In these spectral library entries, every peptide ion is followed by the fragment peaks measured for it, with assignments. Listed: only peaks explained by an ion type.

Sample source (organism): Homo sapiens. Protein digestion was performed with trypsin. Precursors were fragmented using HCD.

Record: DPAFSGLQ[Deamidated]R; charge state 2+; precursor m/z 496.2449
mz:120.081 i:18 ann:imm F
mz:141.102 i:8 ann:internal-PA-CO
mz:158.093 i:2 ann:y1-NH3
mz:169.097 i:13 ann:internal-PA
mz:175.119 i:24 ann:y1
mz:185.092 i:40 ann:a2
mz:191.118 i:8 ann:internal-AF-CO
mz:195.076 i:8 ann:b2-H2O
mz:213.087 i:48 ann:b2
mz:219.113 i:1 ann:internal-AF
mz:243.134 i:2 ann:internal-LQ[Deamidated]
mz:256.129 i:2 ann:a3
mz:258.143 i:2 ann:internal-SGL
mz:266.113 i:27 ann:b3-H2O
mz:284.124 i:62 ann:b3
mz:287.135 i:5 ann:y2-NH3
mz:304.161 i:2 ann:y2
mz:316.165 i:3 ann:internal-PAF
mz:403.198 i:8 ann:a4
mz:417.244 i:1 ann:y3
mz:431.191 i:3 ann:b4
mz:438.730 i:8 ann:y8++
mz:457.240 i:2 ann:y4-NH3
mz:474.267 i:33 ann:y4
mz:543.288 i:6 ann:y5-H2O
mz:544.276 i:6 ann:y5-NH3
mz:561.298 i:100 ann:y5
mz:690.359 i:6 ann:y6-H2O
mz:691.346 i:3 ann:y6-NH3
mz:708.366 i:80 ann:y6
mz:779.403 i:47 ann:y7
Match probability: 0.99

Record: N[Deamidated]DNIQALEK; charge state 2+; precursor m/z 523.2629
mz:231.061 i:76 ann:b2
mz:258.145 i:20 ann:y2-H2O
mz:276.156 i:22 ann:y2
mz:313.186 i:16 ann:internal-IQA
mz:327.092 i:13 ann:b3-H2O
mz:345.103 i:85 ann:b3
mz:389.241 i:43 ann:y3
mz:430.193 i:13 ann:a4
mz:458.187 i:16 ann:b4
mz:460.276 i:69 ann:y4
mz:570.324 i:47 ann:y5-H2O
mz:571.309 i:49 ann:y5-NH3
mz:588.336 i:100 ann:y5
mz:701.417 i:60 ann:y6
mz:815.462 i:72 ann:y7
Match probability: 0.98

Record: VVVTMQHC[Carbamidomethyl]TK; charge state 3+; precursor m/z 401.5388
mz:101.071 i:6 ann:imm Q
mz:104.053 i:13 ann:imm M
mz:110.072 i:22 ann:imm H
mz:129.102 i:41 ann:y1-H2O
mz:130.086 i:17 ann:y1-NH3
mz:133.043 i:2 ann:imm C(cam)
mz:147.113 i:18 ann:y1
mz:171.149 i:100 ann:a2
mz:173.128 i:17 ann:internal-VT-CO
mz:183.113 i:5 ann:internal-VT-H2O
mz:199.144 i:28 ann:b2
mz:201.123 i:14 ann:internal-VT
mz:205.100 i:12 ann:internal-TM-CO
mz:233.095 i:4 ann:internal-TM
mz:248.160 i:4 ann:y2
mz:260.106 i:3 ann:internal-MQ
mz:298.097 i:7 ann:internal-HC[Carbamidomethyl]
mz:328.153 i:4 ann:y5-H2O++
mz:328.645 i:2 ann:y5-NH3++
mz:397.165 i:4 ann:internal-MQH
mz:408.192 i:17 ann:y3
mz:453.201 i:22 ann:y7++
mz:493.734 i:6 ann:y8-H2O++
mz:502.737 i:12 ann:y8++
mz:527.239 i:4 ann:y4-H2O
mz:545.250 i:22 ann:y4
mz:655.295 i:7 ann:y5-H2O
mz:656.279 i:15 ann:y5-NH3
mz:673.306 i:15 ann:y5
mz:804.347 i:25 ann:y6
mz:905.396 i:28 ann:y7
Match probability: 0.99

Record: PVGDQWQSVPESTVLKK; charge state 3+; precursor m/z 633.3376
mz:129.102 i:6 ann:y1-H2O
mz:147.112 i:3 ann:y1
mz:159.091 i:9 ann:imm W
mz:169.133 i:9 ann:a2
mz:197.128 i:5 ann:b2
mz:199.107 i:4 ann:internal-PE-CO
mz:227.102 i:7 ann:internal-PE
mz:275.207 i:3 ann:y2
mz:314.133 i:3 ann:internal-PES
mz:315.141 i:3 ann:internal-QW
mz:369.175 i:6 ann:b4
mz:388.289 i:4 ann:y3
mz:415.179 i:2 ann:internal-PEST
mz:451.269 i:44 ann:y8++
mz:480.208 i:2 ann:b5-NH3
mz:497.234 i:16 ann:b5
mz:500.806 i:2 ann:y9++
mz:514.250 i:5 ann:internal-PESTV
mz:588.405 i:2 ann:y5
mz:599.339 i:3 ann:y11-H2O++
mz:627.334 i:8 ann:p-H2O+++
mz:655.317 i:2 ann:a6
mz:665.305 i:2 ann:b6-H2O
mz:666.286 i:2 ann:b6-NH3
mz:675.436 i:12 ann:y6
mz:683.311 i:14 ann:b6
mz:804.482 i:6 ann:y7
mz:811.365 i:9 ann:b7
mz:851.440 i:6 ann:y15++
mz:880.391 i:26 ann:b8-H2O
mz:883.529 i:3 ann:y8-H2O
mz:898.401 i:13 ann:b8
mz:900.966 i:2 ann:y16++
mz:901.531 i:100 ann:y8
mz:979.453 i:4 ann:b9-H2O
mz:997.472 i:5 ann:b9
mz:1000.602 i:3 ann:y9
mz:1087.628 i:9 ann:y10
Match probability: 0.99